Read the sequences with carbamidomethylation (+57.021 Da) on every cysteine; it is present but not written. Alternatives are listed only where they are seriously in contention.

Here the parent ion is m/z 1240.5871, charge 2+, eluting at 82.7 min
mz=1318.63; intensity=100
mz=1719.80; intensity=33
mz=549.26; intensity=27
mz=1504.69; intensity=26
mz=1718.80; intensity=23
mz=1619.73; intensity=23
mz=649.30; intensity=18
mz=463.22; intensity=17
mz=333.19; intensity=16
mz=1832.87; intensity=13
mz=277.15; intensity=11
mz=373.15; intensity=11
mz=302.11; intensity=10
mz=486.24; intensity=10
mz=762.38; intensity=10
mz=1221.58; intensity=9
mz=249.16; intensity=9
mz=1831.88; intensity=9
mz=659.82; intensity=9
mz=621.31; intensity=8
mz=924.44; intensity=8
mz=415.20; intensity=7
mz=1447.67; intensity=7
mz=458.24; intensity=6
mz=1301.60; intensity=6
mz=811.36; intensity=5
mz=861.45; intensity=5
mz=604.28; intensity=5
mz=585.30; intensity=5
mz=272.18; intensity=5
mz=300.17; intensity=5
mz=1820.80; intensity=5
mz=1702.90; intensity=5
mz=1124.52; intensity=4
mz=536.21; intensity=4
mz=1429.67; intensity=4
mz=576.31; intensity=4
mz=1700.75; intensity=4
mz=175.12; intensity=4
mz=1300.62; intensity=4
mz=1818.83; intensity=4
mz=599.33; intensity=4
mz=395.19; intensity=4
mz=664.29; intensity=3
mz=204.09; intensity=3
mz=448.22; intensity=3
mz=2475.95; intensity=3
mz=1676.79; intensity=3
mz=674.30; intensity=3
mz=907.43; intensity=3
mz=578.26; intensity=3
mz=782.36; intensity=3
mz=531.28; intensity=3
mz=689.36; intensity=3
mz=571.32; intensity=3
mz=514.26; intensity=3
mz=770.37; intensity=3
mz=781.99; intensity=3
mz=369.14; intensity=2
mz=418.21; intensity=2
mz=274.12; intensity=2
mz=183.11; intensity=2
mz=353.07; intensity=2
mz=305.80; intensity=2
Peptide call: YLADWIVDGEPPAELFDTDASR
Estimated confidence: secure
Modified residues: none; Explained intensity: 82%; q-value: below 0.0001
What each peak is:
mz,ion
1318.63,y_12
1719.80,y_16 13C
549.26,y_5
1504.69,y_14
1718.80,y_16
1619.73,y_15
649.30,b_5
463.22,b_4
333.19,y_3
1832.87,y_17 13C
277.15,b_2
373.15,internal-ADW
302.11,internal-DW
486.24,internal-LADW
762.38,b_6
1221.58,y_11
249.16,a_2
1831.88,y_17
659.82,y_12²⁺
621.31,a_5
924.44,y_8
415.20,internal-DWI
1447.67,y_13
1301.60,y_12-NH3
811.36,y_7
861.45,b_7
1124.52,y_10
1429.67,y_13-H2O
175.12,y_1
1300.62,y_12-H2O
395.19,internal-EPPA
664.29,y_6
448.22,y_4
907.43,y_8-NH3
514.26,internal-DWIV
274.12,internal-DW-CO

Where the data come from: The proteins were cleaved with trypsin. Method used for fragmentation: HCD.